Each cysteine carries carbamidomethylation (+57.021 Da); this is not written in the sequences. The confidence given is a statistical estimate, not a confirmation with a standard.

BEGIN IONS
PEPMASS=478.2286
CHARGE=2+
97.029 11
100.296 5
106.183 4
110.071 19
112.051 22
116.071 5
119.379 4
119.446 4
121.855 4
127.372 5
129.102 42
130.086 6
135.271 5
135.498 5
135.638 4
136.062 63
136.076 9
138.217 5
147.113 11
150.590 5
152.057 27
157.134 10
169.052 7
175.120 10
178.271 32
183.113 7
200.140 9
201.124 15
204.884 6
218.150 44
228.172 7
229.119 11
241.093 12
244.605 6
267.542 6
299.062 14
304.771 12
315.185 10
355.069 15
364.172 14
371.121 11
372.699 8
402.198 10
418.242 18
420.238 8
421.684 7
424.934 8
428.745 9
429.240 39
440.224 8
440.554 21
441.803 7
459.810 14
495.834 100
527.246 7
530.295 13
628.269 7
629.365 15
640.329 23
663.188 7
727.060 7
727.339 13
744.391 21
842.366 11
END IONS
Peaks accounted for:
ion	m/z
y1-H2O	129.102
y1-NH3	130.086
y1	147.113
y2-H2O	200.140
a2	201.124
y2	218.150
b2	229.119
y6-H3PO4++	315.185
y6++	364.172
y7-H3PO4++	372.699
y4-H3PO4	402.198
y7++	421.684
p-H3PO4++	429.240
y5-H3PO4	530.295
y5	628.269
y6-H3PO4	629.365
b6-H3PO4	640.329
y6	727.339
y7-H3PO4	744.391
y7	842.366
Top hit: LDVKS[Phospho]DAK
Posterior probability: 99%
Calculated mass: 954.4423 Da
Error: +0.3 ppm
Measured neutral mass: 954.443 Da

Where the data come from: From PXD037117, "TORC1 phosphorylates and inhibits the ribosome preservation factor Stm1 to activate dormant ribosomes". Organisms in this study: Saccharomyces cerevisiae and Homo sapiens. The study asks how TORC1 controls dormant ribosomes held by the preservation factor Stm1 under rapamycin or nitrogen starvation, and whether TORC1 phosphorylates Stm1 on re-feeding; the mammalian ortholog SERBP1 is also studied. Conditions of this sample: extract: phosphopeptides (Fe(III)-IMAC enrichment). MS/MS acquired on Orbitrap Fusion Lumos.